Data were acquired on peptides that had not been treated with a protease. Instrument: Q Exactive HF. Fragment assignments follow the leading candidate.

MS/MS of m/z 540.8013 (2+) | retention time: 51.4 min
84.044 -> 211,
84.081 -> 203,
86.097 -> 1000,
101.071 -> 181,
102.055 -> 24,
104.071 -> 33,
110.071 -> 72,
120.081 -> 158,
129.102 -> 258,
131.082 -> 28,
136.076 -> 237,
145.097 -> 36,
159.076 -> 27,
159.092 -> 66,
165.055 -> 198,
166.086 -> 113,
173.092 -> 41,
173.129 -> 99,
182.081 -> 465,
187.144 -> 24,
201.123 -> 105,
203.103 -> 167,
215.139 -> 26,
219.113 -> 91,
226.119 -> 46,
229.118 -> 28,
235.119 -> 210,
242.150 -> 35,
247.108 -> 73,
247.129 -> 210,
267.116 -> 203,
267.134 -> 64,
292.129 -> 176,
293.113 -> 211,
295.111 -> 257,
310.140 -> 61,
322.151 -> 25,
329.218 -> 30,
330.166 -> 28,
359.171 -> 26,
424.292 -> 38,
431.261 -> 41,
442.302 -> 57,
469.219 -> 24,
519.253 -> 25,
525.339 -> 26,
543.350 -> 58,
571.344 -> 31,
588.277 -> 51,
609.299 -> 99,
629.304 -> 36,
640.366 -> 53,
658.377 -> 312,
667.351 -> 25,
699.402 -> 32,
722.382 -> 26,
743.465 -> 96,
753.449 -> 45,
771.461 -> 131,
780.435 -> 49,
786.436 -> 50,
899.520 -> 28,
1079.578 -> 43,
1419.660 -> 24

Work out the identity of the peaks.
ion	m/z
y1	182.081
y2	310.140
b2	201.123
b3	329.218
b4	442.302
b5	543.350
b6	658.377
b7	771.461
b8	899.520
y2-H2O	292.129
y2-NH3	293.113
b4-H2O	424.292
b5-H2O	525.339
b6-H2O	640.366
b7-H2O	753.449
a2	173.129
a7	743.465
internal LT-CO	187.144
internal LT	215.139
internal DI	229.118
internal IQ	242.150
internal LTD	330.166
imm. Q-NH3	84.044
imm. K-NH3	84.081
imm. L/I	86.097
imm. Q	101.071
imm. Y	136.076

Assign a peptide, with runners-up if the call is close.
LSKLTDIQY, 99%

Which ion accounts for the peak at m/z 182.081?
That peak, m/z 182.081, is y1: the last residue (Y), charge 1+.

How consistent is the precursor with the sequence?
Compared with the calculated m/z (540.8004), the error amounts to +1.6 ppm.

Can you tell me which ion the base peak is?
m/z 86.097 is assigned as imm. L/I, that is, the immonium ion of leucine or isoleucine.